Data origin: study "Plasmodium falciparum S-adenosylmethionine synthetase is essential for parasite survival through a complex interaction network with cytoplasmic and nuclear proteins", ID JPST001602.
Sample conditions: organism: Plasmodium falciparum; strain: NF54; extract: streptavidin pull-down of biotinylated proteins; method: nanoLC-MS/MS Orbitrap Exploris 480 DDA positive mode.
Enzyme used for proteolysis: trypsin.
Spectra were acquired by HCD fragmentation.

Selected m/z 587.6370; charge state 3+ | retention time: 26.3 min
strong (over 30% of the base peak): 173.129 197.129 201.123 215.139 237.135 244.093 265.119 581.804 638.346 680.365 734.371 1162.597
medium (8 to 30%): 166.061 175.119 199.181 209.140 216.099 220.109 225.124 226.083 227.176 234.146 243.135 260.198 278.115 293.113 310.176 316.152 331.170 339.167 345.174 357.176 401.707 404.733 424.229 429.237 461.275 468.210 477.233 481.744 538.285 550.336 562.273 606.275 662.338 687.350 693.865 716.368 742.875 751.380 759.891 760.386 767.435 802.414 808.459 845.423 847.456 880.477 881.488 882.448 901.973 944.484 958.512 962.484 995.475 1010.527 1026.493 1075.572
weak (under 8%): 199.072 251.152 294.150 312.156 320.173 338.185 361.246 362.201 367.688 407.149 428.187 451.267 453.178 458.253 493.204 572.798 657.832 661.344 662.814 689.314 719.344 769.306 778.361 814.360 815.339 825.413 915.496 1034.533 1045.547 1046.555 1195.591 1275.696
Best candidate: EINEISLDIKEDQSK, probability 99%
Mods: none
Formula: C74H125N19O30
Precursor error: +2.9 ppm
Intensity explained: 39%
Cleavages seen: 12 of 14
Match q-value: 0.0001
Measured neutral mass: 1759.889 Da
Residues the ladder does not order: E1-I2, S14-K15
Assignments:
215.139 a2
225.124 b2-H2O
234.146 y2
243.135 b2
316.152 internal SLD
339.167 b3-H2O
345.174 y3-NH3
357.176 b3
362.201 y3
367.688 y6 2+
424.229 y7 2+
429.237 internal ISLD
468.210 b4-H2O
477.233 y4
481.744 y8 2+
538.285 y9 2+
572.798 y10-H2O 2+
581.804 y10 2+
606.275 y5
638.346 y11 2+
693.865 y12-H2O 2+
716.368 y6-H2O
734.371 y6
751.380 y13-NH3 2+
759.891 y13 2+
760.386 y13 2+ isotope
847.456 y7
944.484 y8-H2O
962.484 y8
1075.572 y9
1162.597 y10
1275.696 y11